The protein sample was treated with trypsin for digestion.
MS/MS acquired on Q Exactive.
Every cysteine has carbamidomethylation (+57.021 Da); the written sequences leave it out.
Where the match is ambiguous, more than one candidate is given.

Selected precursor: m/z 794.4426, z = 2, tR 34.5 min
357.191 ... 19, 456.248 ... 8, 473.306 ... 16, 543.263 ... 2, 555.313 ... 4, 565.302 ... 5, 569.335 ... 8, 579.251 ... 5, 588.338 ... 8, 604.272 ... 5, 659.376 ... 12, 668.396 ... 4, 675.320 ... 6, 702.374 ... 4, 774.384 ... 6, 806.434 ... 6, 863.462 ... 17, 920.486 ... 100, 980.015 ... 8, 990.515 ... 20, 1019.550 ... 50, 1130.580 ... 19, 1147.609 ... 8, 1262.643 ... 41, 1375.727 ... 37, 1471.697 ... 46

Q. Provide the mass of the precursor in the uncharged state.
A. From (m/z − 1.00728) × 2 we get 1586.871 Da.

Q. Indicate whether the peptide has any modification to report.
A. No.

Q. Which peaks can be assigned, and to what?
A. 456.248 is internal LDQV | 473.306 is y5+ | 565.302 is y12-H2O++ | 569.335 is b5+ | 588.338 is y6+ | 659.376 is y7+ | 668.396 is b6+ | 806.434 is y8+ | 863.462 is y9+ | 920.486 is y10+ | 1019.550 is y11+ | 1130.580 is y12-NH3+ | 1147.609 is y12+ | 1262.643 is y13+ | 1375.727 is y14+

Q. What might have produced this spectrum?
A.
* VILDQVGGFADGVAVK: very strong, 99%

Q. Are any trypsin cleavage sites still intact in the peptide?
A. No missed sites.

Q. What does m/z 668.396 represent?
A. The annotation at m/z 668.396 is b6+, which stands for the first 6 residues (VILDQV), charge 1+.

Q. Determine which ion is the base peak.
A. What appears at m/z 920.486 is y10+, namely the last 10 residues (GGFADGVAVK), charge 1+.